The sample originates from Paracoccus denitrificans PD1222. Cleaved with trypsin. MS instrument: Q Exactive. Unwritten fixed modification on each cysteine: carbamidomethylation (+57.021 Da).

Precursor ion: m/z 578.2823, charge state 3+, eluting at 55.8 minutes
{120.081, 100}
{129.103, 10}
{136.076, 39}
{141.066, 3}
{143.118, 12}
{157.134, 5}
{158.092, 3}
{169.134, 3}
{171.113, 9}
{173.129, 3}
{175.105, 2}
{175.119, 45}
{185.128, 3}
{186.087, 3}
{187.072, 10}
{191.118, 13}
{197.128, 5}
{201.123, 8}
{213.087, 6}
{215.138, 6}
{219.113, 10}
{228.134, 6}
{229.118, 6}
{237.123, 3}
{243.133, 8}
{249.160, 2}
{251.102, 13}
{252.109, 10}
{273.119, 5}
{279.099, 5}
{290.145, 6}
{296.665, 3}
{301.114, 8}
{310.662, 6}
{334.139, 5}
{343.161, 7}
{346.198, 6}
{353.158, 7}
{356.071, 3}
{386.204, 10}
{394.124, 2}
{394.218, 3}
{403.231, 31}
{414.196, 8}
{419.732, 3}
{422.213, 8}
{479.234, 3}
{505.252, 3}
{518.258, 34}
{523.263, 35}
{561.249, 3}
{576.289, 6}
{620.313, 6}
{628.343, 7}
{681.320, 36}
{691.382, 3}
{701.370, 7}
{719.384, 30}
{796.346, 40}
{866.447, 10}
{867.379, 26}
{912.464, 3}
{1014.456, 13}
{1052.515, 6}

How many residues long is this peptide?
15 amino acid residues.

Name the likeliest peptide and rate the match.
AVNHTPVFADYDIDR
How sure: secure, 99%
Other contenders: none found

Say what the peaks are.
- 120.081: F immonium
- 175.119: y1+
- 796.346: y6+
- 136.076: Y immonium
- 681.320: y5+
- 523.263: b5+
- 518.258: y4+
- 403.231: y3+
- 719.384: b7+
- 867.379: y7+
- 1014.456: y8+
- 251.102: DY-CO internal
- 191.118: FA-CO internal
- 143.118: a2+
- 219.113: FA internal
- 386.204: y3-NH3+
- 187.072: AD internal
- 252.109: NH internal
- 866.447: b8+
- 171.113: b2+
- 422.213: b4+
- 201.123: DI-CO internal
- 701.370: b7-H2O+
- 353.158: NHT internal
- 290.145: y2+
- 620.313: b6+
- 229.118: DI internal
- 1052.515: b10+
- 310.662: b6++
- 334.139: FAD internal
- 273.119: y2-NH3+
- 197.128: PV internal
- 279.099: DY internal
- 394.218: a4+
- 158.092: y1-NH3+
- 169.134: PV-CO internal
- 505.252: b5-H2O+
- 394.124: DYD internal

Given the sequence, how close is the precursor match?
Calculated m/z 578.2812 implies an error of +2.0 ppm.

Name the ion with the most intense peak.
The peak at m/z 120.081 is assigned to F immonium, which represents the immonium ion of phenylalanine.

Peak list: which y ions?
y1, y2, y3, y4, y5, y6, y7 and y8.